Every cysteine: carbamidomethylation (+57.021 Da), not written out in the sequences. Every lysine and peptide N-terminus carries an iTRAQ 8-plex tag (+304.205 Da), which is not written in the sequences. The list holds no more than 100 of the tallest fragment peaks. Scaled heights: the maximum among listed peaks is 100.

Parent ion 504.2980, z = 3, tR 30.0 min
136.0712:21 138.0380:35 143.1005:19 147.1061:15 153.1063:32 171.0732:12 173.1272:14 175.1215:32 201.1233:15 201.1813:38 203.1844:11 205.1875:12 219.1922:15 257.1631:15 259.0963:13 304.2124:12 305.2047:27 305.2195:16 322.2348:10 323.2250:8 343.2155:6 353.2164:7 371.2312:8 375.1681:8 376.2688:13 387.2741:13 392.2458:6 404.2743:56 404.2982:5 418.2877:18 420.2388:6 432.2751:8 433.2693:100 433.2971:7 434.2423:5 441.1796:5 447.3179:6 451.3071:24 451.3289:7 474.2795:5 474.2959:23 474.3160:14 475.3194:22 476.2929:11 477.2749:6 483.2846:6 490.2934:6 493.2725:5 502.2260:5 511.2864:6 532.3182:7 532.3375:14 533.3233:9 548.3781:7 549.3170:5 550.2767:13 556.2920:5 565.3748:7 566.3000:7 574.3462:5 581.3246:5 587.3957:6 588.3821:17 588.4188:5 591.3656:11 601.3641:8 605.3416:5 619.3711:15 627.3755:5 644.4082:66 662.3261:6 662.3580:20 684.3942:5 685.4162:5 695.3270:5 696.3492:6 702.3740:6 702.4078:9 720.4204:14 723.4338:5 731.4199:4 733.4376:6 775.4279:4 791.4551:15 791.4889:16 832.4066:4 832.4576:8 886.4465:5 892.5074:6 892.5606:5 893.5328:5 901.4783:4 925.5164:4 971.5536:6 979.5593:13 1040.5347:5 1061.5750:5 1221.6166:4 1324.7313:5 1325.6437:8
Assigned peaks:
mz,ion
175.1215,y1
387.2741,y3
474.2959,y4
587.3957,y5
644.4082,y6
791.4889,y7
892.5074,y8
979.5593,y9
433.2693,b1
532.3375,b2
619.3711,b3
720.4204,b4
257.1631,y2-NH3
627.3755,y6-NH3
601.3641,b3-H2O
702.4078,b4-H2O
591.3656,a3
371.2312,int. GLSL
ID: QVSTFGLSLVR (0.99)
Molecular formula: C61[13C]7H115N18[15N]O19
Theoretical neutral mass: 1509.8822 Da
Precursor error: -6.6 ppm
Explained intensity: 30%
Bonds covered: 9 of 10
Precursor neutral mass: 1509.872 Da
Stretches of unproven order: L9-V10

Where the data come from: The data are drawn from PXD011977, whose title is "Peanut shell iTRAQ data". The sample originates from Arachis hypogaea. The sample: run type: fraction series; material: shell; extract: high-pH reversed-phase peptide fraction; itraq channels: mixed treatment conditions. The peptides come from proteins digested with trypsin. Instrument used: TripleTOF 5600.